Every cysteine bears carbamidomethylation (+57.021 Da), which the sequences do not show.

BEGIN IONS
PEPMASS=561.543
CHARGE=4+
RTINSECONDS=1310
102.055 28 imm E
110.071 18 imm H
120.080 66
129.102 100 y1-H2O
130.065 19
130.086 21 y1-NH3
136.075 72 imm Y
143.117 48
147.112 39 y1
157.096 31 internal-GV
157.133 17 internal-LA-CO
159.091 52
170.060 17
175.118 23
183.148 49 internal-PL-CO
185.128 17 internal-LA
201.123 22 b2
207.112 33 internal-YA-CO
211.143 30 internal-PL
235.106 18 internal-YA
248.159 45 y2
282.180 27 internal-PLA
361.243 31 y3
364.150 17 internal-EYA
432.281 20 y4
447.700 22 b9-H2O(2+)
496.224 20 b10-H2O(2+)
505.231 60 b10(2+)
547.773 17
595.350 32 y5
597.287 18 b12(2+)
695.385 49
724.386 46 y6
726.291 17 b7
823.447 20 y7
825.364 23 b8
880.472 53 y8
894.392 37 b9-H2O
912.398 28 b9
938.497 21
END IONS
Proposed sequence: LSDHDTGVSPLAAVGVEYALTK [99%]
Mods: none; Calculated mass: 2242.1481 Da; Bond coverage: 14 of 21; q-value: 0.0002

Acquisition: Digestion: trypsin. Instrument used: Q Exactive HF. Fragmentation used: HCD.